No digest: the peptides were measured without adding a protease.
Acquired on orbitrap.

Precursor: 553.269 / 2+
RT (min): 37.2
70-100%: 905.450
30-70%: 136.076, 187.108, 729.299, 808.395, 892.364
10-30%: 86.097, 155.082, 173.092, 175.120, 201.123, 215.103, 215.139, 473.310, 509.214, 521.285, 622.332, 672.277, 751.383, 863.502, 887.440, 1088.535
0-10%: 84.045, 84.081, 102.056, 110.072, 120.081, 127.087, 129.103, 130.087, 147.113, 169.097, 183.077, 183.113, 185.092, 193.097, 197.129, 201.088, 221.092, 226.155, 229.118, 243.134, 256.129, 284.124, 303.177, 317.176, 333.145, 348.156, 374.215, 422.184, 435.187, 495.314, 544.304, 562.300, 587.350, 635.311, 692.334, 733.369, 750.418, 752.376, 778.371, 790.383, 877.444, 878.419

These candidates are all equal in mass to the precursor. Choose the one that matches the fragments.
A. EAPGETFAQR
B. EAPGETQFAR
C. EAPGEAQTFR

A, namely EAPGETFAQR. Matches among the b and y ions: 9 for A, 7 for B and 6 for C.

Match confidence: 0.99
What each peak is:
imm E-H2O 84.045
a1 102.056
imm F 120.081
a2 173.092
y1 175.120
b2-H2O 183.077
b2 201.088
int PGE 284.124
y2 303.177
y3 374.215
int GETF 435.187
y4 521.285
y5 622.332
y6-H2O 733.369
y6 751.383
y7-H2O 790.383
y7 808.395
y8-H2O 887.440
y8 905.450